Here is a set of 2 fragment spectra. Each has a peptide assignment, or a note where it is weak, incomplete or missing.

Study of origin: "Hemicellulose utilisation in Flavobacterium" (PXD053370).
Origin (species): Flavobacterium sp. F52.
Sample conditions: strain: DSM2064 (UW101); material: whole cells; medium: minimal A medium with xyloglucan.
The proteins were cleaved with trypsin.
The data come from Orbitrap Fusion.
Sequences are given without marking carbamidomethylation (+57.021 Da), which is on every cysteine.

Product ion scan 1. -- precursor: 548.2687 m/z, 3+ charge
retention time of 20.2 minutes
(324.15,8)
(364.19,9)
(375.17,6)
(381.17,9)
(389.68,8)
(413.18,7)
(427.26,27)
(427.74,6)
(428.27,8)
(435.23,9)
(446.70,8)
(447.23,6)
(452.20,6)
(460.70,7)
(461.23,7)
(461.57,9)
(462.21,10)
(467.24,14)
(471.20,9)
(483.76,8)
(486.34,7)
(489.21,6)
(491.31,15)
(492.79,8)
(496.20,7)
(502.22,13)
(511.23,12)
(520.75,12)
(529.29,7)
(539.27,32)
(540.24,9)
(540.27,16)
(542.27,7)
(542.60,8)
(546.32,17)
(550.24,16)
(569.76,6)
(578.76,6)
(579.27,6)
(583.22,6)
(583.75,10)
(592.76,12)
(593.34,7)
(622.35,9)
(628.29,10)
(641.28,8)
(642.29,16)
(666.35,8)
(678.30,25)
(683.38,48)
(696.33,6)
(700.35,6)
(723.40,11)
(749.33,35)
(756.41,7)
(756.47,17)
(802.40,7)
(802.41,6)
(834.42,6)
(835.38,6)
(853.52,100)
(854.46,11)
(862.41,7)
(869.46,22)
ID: GWHDSISHTYVVNK
Chance of being right: 70%
Alternatives: GWHDSLSHTYVVNK (30%)
Fragment matches, taking the likeliest candidate:
| m/z | ion |
|---|---|
| 381.17 | b3 |
| 460.70 | b8(2+) |
| 467.24 | y12(3+) |
| 496.20 | b4 |
| 502.22 | b9-H2O(2+) |
| 511.23 | b9(2+) |
| 542.27 | prec-H2O(3+) |
| 542.60 | prec-NH3(3+) |
| 583.22 | b5 |
| 583.75 | b10-H2O(2+) |
| 592.76 | b10(2+) |
| 622.35 | y5 |
| 642.29 | b11(2+) |
| 678.30 | b6-H2O |
| 700.35 | y12(2+) |
| 723.40 | y6 |

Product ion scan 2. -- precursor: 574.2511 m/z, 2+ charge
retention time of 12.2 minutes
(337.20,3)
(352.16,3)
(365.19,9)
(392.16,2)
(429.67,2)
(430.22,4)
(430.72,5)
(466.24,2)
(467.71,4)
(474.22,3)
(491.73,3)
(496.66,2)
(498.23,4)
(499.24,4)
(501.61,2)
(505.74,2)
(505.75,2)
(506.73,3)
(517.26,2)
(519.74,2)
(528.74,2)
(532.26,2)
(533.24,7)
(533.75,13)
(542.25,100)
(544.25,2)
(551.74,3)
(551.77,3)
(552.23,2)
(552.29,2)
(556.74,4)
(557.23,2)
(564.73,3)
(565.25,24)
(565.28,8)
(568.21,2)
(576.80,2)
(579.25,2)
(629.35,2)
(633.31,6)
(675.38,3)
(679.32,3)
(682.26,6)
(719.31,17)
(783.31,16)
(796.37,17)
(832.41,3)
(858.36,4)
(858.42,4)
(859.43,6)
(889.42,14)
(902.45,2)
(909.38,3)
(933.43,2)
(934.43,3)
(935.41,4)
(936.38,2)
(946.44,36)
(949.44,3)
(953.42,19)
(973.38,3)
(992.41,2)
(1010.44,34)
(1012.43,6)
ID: HGGITNMM[Oxidation]DR
Chance of being right: 55%
Alternatives: HGGITNM[Oxidation]MDR (45%)
Protein match: Ketol-acid reductoisomerase (NADP(+)) (ilvC, A0A444VYI4)
Fragment matches, taking the likeliest candidate:
| m/z | ion |
|---|---|
| 337.20 | a4 |
| 365.19 | b4 |
| 392.16 | y6(2+) |
| 466.24 | b5 |
| 542.25 | prec-CH4SO(2+) |
| 565.25 | prec-H2O(2+) |
| 568.21 | y4 |
| 682.26 | y5 |
| 719.31 | y6-CH4SO |
| 783.31 | y6 |
| 858.36 | b8 |
| 889.42 | y8-CH4SO |
| 909.38 | b9-CH4SO |
| 935.41 | y8-H2O |
| 936.38 | y8-NH3 |
| 946.44 | y9-CH4SO |
| 953.42 | y8 |
| 973.38 | b9 |
| 992.41 | y9-H2O |
| 1010.44 | y9 |
Apparently also in the isolation window: DVHYTHYGR (2+, m/z 574.27): b3 352.16, y5 633.31, y6 796.37, y7 933.43